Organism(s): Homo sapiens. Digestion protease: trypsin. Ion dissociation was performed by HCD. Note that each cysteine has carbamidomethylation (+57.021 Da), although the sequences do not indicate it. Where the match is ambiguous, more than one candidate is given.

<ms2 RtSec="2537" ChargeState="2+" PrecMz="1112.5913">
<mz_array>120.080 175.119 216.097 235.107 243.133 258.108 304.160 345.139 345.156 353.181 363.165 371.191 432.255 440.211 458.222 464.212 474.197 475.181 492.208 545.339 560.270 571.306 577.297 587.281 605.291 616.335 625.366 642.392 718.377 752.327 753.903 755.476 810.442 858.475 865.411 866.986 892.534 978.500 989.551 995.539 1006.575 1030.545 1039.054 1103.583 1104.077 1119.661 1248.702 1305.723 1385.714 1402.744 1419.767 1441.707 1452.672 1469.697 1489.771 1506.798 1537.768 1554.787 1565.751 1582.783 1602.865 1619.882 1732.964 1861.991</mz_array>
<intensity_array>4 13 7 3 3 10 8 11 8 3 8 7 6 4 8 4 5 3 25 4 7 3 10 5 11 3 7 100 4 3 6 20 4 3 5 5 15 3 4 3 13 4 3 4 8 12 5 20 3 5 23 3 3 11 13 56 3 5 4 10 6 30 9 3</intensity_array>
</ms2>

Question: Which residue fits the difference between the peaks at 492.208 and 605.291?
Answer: Peak-to-peak difference 113.083; matches leucine or isoleucine (L/I), residue mass 113.084.

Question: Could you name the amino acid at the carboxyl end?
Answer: Residue: arginine (R).

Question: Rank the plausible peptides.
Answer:
#1 FSQELLSNGELNHLPLKER, secure, 99%

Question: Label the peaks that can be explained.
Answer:
F immonium	120.080
y1	175.119
internal SQ	216.097
b2	235.107
internal EL	243.133
internal QE	258.108
y2	304.160
internal SQE	345.139
b3-H2O	345.156
internal QEL-H2O	353.181
b3	363.165
internal QEL	371.191
y3	432.255
internal SQEL	458.222
a4	464.212
b4-H2O	474.197
b4-NH3	475.181
b4	492.208
y4	545.339
a5	577.297
b5-H2O	587.281
b5	605.291
y10-NH3(2+)	616.335
y5-NH3	625.366
y5	642.392
b6	718.377
y13(2+)	753.903
y6	755.476
y14(2+)	810.442
y15-NH3(2+)	858.475
y15(2+)	866.986
y7	892.534
y8-NH3	989.551
y17(2+)	995.539
y8	1006.575
y18-NH3(2+)	1030.545
y18(2+)	1039.054
precursor-H2O(2+)	1103.583
precursor-NH3(2+)	1104.077
y9	1119.661
y10	1248.702
y11	1305.723
y12-NH3	1402.744
y12	1419.767
a13	1441.707
b13-NH3	1452.672
b13	1469.697
y13-NH3	1489.771
y13	1506.798
a14	1554.787
b14-NH3	1565.751
b14	1582.783
y14-NH3	1602.865
y14	1619.882
y15	1732.964

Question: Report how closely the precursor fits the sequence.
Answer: The error is +1.5 ppm, given a calculated m/z of 1112.5897.

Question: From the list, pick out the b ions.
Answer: b2, b3, b4, b5, b6, b13 and b14.